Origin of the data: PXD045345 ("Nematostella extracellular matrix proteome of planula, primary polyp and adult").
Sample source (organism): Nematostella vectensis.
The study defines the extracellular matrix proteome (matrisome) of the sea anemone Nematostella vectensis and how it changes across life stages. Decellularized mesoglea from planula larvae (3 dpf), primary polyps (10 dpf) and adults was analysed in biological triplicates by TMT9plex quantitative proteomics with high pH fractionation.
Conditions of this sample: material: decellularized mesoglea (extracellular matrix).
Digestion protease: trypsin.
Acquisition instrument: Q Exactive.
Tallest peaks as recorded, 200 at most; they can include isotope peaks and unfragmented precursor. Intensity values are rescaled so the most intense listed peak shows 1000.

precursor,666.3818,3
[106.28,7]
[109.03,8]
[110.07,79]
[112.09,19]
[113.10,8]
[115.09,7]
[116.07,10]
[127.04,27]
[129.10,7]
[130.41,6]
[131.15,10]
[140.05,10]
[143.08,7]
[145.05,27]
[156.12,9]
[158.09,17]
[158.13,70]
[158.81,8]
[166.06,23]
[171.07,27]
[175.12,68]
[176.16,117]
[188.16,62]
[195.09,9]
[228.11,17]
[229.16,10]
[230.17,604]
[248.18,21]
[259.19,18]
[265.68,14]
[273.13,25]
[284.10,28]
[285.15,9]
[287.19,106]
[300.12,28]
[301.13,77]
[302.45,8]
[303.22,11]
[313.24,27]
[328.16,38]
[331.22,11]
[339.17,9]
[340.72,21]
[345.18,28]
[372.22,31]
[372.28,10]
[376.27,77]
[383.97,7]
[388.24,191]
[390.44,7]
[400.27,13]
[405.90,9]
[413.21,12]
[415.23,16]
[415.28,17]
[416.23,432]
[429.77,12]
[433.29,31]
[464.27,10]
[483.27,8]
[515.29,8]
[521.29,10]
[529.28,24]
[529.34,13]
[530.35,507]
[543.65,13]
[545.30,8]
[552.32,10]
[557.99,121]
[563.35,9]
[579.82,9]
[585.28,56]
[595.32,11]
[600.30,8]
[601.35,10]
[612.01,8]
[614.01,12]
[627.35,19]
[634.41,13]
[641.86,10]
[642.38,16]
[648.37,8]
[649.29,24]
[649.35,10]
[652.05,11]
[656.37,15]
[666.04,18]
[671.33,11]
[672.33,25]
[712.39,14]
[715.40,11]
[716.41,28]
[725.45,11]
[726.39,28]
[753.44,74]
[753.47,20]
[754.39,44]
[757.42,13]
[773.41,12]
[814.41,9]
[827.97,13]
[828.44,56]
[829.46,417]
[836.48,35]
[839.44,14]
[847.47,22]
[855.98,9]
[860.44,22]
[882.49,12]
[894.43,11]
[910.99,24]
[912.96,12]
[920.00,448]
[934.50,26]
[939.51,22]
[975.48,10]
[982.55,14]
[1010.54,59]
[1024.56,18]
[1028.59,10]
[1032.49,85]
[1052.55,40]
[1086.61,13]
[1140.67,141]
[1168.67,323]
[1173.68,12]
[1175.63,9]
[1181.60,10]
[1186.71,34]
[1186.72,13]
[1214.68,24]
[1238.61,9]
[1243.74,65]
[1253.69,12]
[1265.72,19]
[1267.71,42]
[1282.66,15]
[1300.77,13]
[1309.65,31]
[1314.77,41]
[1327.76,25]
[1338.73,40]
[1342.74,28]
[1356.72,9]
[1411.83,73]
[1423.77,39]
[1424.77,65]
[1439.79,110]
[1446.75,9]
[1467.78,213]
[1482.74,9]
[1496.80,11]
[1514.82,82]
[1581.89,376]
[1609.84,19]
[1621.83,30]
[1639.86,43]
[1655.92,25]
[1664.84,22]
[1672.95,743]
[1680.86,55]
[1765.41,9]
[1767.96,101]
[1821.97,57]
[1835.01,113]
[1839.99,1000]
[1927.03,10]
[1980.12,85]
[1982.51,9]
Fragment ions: y1 +K[+229.1629] = 376.27, y2 +G = 433.29, y3 +P = 530.35, y3(2+) = 265.68, y5 +GE = 716.41, y6 +P[+15.9949] = 829.46, y6(2+) = 415.23, y7 +K[+229.1629] = 1186.72, y8 +G = 1243.74, y9 +A = 1314.77, y10 +P = 1411.83, y12 +P[+15.9949]G = 1581.89, y13(2+) +E = 855.98, b1 +[+229.1629]-G = 287.19, b2 +E = 416.23, b3 +P[+15.9949] = 529.28, b6 +GPA = 754.39, b8 +GK[+229.1629] = 1168.67, b10 +P[+15.9949]G = 1338.73, b11 +E = 1467.78, y2-H2O = 415.28, a1 = 259.19, a2 = 388.24, a6 = 726.39, a8 = 1140.67, a11 = 1439.79, EP[+15.9949]G internal = 300.12, P[+15.9949]GPA internal = 339.17, P[+15.9949]GPAGK[+229.1629] internal = 753.44, cleaved tag = 230.17, reporter ion = 131.15
Best hit: [+229.1629]-GEP[+15.9949]GPAGK[+229.1629]P[+15.9949]GEPGK[+229.1629]
Chance of being right: 0.75